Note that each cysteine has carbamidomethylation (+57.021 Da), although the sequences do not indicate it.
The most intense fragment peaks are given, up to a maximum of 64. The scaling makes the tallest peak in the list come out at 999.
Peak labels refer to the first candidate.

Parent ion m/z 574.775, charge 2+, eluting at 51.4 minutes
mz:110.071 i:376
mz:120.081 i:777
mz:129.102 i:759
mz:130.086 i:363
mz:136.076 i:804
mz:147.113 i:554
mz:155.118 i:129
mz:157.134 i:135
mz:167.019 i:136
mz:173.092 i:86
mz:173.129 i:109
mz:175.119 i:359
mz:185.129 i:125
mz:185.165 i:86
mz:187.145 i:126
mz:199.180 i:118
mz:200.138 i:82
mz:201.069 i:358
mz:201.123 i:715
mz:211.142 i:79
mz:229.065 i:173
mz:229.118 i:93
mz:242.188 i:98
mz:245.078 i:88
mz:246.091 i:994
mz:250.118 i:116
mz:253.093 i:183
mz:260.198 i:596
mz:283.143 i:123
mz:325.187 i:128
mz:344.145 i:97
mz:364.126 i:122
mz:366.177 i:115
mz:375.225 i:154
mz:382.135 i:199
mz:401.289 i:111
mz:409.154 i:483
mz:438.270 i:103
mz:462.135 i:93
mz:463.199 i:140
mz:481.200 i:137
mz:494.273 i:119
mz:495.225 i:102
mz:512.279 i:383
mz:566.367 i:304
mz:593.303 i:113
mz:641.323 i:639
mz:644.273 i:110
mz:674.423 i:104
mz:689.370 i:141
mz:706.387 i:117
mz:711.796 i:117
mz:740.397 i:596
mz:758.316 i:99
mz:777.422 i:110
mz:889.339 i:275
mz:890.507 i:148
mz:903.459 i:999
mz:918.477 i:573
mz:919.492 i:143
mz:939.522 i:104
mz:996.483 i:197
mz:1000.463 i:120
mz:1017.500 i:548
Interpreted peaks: 147.11 (y1+ +K) | 260.20 (y2+ +L) | 375.23 (y3+ +D) | 512.28 (y4+ +H) | 641.32 (y5+ +E) | 740.40 (y6+ +V) | 903.46 (y7+ +Y) | 1017.50 (y8+ +N) | 246.09 (b2+ +MN) | 409.15 (b3+ +Y) | 889.34 (b7+) | 129.10 (y1-H2O+) | 130.09 (y1-NH3+) | 242.19 (y2-H2O+) | 494.27 (y4-H2O+) | 1000.46 (y8-NH3+) | 229.07 (b2-NH3+) | 201.12 (VE-CO internal) | 229.12 (VE internal) | 253.09 (HD internal) | 364.13 (EHD-H2O internal) | 366.18 (VEH internal) | 382.14 (EHD internal) | 110.07 (imm(H)) | 136.08 (imm(Y))
Ranking:
1. MNYVEHDLK	99%
Theoretical neutral mass: 1147.5332 Da
Neutral mass: 1147.535 Da

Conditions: The sample originates from Homo sapiens. Fragmentation by HCD.